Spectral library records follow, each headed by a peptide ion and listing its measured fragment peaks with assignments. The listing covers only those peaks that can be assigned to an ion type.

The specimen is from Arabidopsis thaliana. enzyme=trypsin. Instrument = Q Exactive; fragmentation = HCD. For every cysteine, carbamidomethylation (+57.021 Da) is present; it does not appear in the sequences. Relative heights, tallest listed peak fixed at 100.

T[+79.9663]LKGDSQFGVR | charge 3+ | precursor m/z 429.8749
175.12 20 y1
197.13 10 b2-H3PO4
239.64 16 y4 2+
274.19 8 y2
325.22 6 b3-H3PO4
331.21 98 y3
356.68 12 b7-H3PO4 2+
397.22 6 parent-H3PO4 3+
478.28 100 y4
488.75 14 y9-NH3 2+
545.29 25 y10-NH3 2+
553.80 9 y10 2+
584.30 13 b6-H3PO4
589.31 10 y5-NH3
712.36 26 b7-H3PO4
810.34 8 b7
848.39 7 y8-NH3
865.42 7 y8
Assignment confidence: confident

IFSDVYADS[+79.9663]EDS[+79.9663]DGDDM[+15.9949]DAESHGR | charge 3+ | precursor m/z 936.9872
232.14 16 y2
233.16 100 a2
261.16 56 b2
302.13 15 internal-SDV
348.19 8 b3
350.13 15 internal-FSD
369.20 8 y3
449.20 19 internal-FSDV
456.23 19 y4
463.22 15 b4
534.29 11 a5
562.29 14 b5
585.27 10 y5
603.23 9 y11 2+
656.31 13 y6
771.34 9 y7
900.79 10 y16-H3PO4 2+
904.33 13 parent-H3PO4 3+
930.98 13 parent-H2O 3+
949.78 8 y16 2+
958.30 17 y17-H3PO4 2+
993.82 20 y18-H3PO4 2+
1042.81 21 y18 2+
1075.35 35 y19-H3PO4 2+
1124.34 32 y19 2+
1173.88 8 y20 2+
1182.40 9 y21-H3PO4 2+
1205.45 12 y11
1225.91 37 y22-H3PO4 2+
1274.90 36 y22 2+
1348.43 9 y23 2+
Assignment confidence: confident

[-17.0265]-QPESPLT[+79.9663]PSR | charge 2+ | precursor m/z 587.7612
175.12 36 y1
181.10 24 a2
189.09 16 internal-ES-CO
199.07 19 internal-ES-H2O
209.09 47 b2
217.08 23 internal-ES
326.69 18 y6-H3PO4 2+
338.13 29 b3
359.20 100 y3
375.68 86 y6 2+
397.17 17 a4
407.16 18 b4-H2O
419.20 33 y7 2+
425.17 26 b4
442.24 48 y4-H3PO4
538.77 46 parent-H3PO4 2+
540.22 24 y4
578.75 17 parent-H2O 2+
652.38 86 y6-H3PO4
750.35 93 y6
Assignment confidence: confident

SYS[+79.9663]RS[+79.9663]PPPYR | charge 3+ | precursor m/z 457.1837
175.12 11 y1
223.11 52 a2
251.10 9 b2
266.65 11 y4 2+
315.17 23 y5 2+
322.12 6 b5-H3PO4 2+
338.18 5 y2
370.64 12 b6-H3PO4 2+
424.52 47 parent-H3PO4 3+
435.24 100 y3
511.23 50 y8-H3PO4 2+
532.29 43 y4
592.77 17 y9-H3PO4 2+
629.34 17 y5
643.23 14 b5-H3PO4
740.27 5 b6-H3PO4
Assignment confidence: confident